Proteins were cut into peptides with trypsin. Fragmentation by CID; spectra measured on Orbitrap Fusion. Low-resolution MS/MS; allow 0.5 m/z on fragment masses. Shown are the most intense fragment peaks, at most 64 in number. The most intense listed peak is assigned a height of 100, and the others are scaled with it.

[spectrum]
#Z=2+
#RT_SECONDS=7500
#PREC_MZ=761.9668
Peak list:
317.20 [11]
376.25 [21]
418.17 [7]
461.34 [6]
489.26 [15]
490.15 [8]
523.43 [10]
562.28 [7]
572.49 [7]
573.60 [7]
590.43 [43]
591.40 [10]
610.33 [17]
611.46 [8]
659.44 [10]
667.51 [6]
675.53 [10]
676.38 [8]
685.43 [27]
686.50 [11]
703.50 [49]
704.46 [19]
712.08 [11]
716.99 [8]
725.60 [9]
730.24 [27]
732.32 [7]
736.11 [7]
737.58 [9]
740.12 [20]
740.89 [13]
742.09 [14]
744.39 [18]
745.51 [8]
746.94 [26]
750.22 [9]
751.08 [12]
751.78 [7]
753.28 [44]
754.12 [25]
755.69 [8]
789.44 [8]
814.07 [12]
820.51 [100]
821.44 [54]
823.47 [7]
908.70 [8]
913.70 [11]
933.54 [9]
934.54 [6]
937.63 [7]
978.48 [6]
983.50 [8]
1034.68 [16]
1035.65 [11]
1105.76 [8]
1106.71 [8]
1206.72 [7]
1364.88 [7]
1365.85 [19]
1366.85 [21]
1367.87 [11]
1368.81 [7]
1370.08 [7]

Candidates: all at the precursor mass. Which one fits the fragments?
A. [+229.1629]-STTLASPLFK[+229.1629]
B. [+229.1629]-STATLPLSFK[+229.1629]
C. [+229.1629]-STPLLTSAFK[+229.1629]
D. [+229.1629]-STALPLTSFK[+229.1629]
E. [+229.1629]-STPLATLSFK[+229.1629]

Answer: B, [+229.1629]-STATLPLSFK[+229.1629]. b and y ion matches: 8 for A, 14 for B, 6 for C, 11 for D and 8 for E.

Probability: 0.99
Ions assigned: y1 at 376.25, y2 at 523.43, y3 at 610.33, y5 at 820.51, y6 at 933.54, y7 at 1034.68, y8 at 1105.76, y9 at 1206.72, b1 at 317.20, b2 at 418.17, b3 at 489.26, b4 at 590.43, b5 at 703.50, b7 at 913.70, b4-H2O at 572.49, b5-H2O at 685.43, a3 at 461.34, a4 at 562.28, precursor-H2O^2 at 753.28, b4 isotope at 591.40, y3 isotope at 611.46, b5-H2O isotope at 686.50, b5 isotope at 704.46, y5 isotope at 821.44, y6 isotope at 934.54, y7 isotope at 1035.65